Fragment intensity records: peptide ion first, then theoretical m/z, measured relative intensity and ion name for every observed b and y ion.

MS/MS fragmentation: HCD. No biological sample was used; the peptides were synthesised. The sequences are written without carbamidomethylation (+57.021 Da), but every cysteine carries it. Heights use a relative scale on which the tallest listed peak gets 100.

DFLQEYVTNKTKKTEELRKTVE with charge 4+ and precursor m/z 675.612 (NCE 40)
263.103 = 100.0 b2
1104.589 = 56.5 y9
148.060 = 47.8 y1
903.010 = 47.8 y15^2+
1232.684 = 34.8 y10
745.457 = 30.4 y6
1003.542 = 26.1 y8
874.499 = 21.7 y7
952.544 = 21.7 y16^2+
731.417 = 17.4 y12^2+
795.465 = 17.4 y13^2+
852.486 = 17.4 y14^2+
1034.076 = 17.4 y17^2+
376.187 = 13.0 b3
602.342 = 13.0 y15^3+
680.893 = 13.0 y11^2+
616.846 = 8.7 y10^2+
632.373 = 8.7 y5
635.365 = 8.7 y16^3+
689.720 = 8.7 y17^3+
1098.597 = 8.7 y18^2+
1360.779 = 8.7 y11
552.798 = 4.3 y9^2+
1461.827 = 4.3 y12

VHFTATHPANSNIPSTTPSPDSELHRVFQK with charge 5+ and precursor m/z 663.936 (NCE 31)
770.399 = 100.0 y13^2+
639.305 = 85.0 b12^2+
678.357 = 52.0 y11^2+
237.135 = 51.0 b2
695.847 = 32.0 b13^2+
963.489 = 30.0 y17^2+
914.963 = 19.0 y16^2+
721.873 = 16.0 y12^2+
384.203 = 15.0 b3
820.923 = 13.0 y14^2+
582.283 = 12.0 b11^2+
513.935 = 11.0 y13^3+
625.311 = 11.0 b18^3+
538.767 = 10.0 b10^2+
794.394 = 10.0 b7
871.447 = 10.0 y15^2+
572.317 = 8.0 y9^2+
642.662 = 8.0 y17^3+
814.468 = 8.0 y6
657.336 = 7.0 b6
1143.627 = 7.0 y9
888.937 = 6.0 b17^2+
1355.707 = 6.0 y11
422.240 = 5.0 y3
677.409 = 5.0 y5
1390.686 = 5.0 b13
629.831 = 4.0 y10^2+
1277.602 = 4.0 b12
1539.791 = 4.0 y13
147.113 = 3.0 y1
275.171 = 3.0 y2
481.746 = 3.0 b9^2+
556.288 = 3.0 b5
927.552 = 3.0 y7
397.701 = 2.0 b7^2+
452.574 = 2.0 y11^3+
464.280 = 2.0 y7^2+
485.251 = 2.0 b4
521.308 = 2.0 y4
559.278 = 2.0 b16^3+
680.357 = 2.0 y18^3+
744.373 = 2.0 b14^2+
880.421 = 2.0 b25^3+
937.463 = 2.0 b18^2+
962.484 = 2.0 b9
965.478 = 2.0 b27^3+
1014.500 = 2.0 b28^3+
1056.595 = 2.0 y8
1163.559 = 2.0 b11
1258.654 = 2.0 y10

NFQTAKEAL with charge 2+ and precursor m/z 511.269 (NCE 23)
760.420 = 100.0 y7
632.361 = 93.0 y6
262.119 = 60.0 b2
132.102 = 54.0 y1
890.437 = 46.0 b8
445.722 = 33.0 b8^2+
819.400 = 31.0 b7
531.314 = 28.0 y5
454.248 = 27.0 y8^2+
203.139 = 19.0 y2
390.177 = 17.0 b3
460.277 = 16.0 y4
410.203 = 12.0 b7^2+
491.225 = 11.0 b4
380.714 = 10.0 y7^2+
562.262 = 5.0 b5
907.488 = 3.0 y8

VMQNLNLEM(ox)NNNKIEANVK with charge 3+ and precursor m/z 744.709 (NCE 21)
823.912 = 100.0 y14^2+
1001.505 = 90.0 y17^2+
937.475 = 85.0 y16^2+
231.116 = 40.0 b2
710.348 = 40.0 y12^2+
880.454 = 35.0 y15^2+
766.891 = 30.0 y13^2+
359.175 = 25.0 b3
586.302 = 20.0 b5
645.827 = 15.0 y11^2+
473.218 = 10.0 b4
700.345 = 5.0 b6
1067.025 = 5.0 y18^2+